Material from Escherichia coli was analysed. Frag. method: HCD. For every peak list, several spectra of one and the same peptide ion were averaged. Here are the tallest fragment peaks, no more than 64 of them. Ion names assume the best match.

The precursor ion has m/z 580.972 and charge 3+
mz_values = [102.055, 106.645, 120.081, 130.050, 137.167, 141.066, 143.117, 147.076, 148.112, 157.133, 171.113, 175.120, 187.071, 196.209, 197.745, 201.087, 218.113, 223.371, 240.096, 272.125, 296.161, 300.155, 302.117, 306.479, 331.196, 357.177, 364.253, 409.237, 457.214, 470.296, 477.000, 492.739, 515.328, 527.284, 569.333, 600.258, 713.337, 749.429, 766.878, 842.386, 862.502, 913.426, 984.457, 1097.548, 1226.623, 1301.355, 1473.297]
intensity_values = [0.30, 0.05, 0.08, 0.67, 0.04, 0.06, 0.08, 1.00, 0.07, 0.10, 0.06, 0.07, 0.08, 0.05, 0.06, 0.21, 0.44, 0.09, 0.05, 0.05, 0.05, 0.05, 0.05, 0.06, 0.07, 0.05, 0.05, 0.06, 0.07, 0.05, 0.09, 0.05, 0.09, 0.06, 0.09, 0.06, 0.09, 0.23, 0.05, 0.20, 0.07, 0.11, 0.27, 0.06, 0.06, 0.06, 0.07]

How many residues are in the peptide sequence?
Peptide length = 17 residues.

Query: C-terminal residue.
It is glutamine (Q).

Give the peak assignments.
y1 +Q (147.076), y2 +A (218.113), y3 +L (331.196), y5 +LA (515.328), b2 +AD (187.071), b6 (600.258), b7 +L (713.337), b8 +E (842.386), b9 +A (913.426), b10 +A (984.457), b11 +L (1097.548), y1-NH3 (130.050), y2-NH3 (201.087), internal GL-CO (143.117), internal GL (171.113), internal EAA (272.125), internal GLE (300.155), internal VEQ (357.177), E immonium (102.055)

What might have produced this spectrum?
#1 ADVEQGLEAALELALAQ, 99%

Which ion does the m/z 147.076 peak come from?
The ion y1 gives the peak at m/z 147.076; it corresponds to the last residue (Q), charge 1+.